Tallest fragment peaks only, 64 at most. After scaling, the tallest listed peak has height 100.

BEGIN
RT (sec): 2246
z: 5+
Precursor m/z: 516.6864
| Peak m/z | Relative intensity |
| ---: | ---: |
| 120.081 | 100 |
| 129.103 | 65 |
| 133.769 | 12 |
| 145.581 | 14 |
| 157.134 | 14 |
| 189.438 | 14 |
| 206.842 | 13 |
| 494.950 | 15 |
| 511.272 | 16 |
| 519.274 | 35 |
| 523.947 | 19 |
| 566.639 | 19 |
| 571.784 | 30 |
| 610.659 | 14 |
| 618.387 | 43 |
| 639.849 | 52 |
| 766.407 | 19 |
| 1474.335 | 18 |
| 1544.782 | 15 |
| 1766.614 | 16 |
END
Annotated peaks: 618.39 [y5], 766.41 [b13++], 511.27 [b13+++], 129.10 [y1-H2O], 519.27 [b9-NH3++], 120.08 [imm. F]
Match: KTPKLDELEHGPWPSFVTEIKK
Reliability: 60%
Lower-ranked matches: none

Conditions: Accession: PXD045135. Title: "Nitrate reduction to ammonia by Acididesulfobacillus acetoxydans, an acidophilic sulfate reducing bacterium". The origin of the sample is Acididesulfobacillus acetoxydans. Peptides were produced with trypsin as the protease. These are HCD spectra acquired on Orbitrap Exploris 480.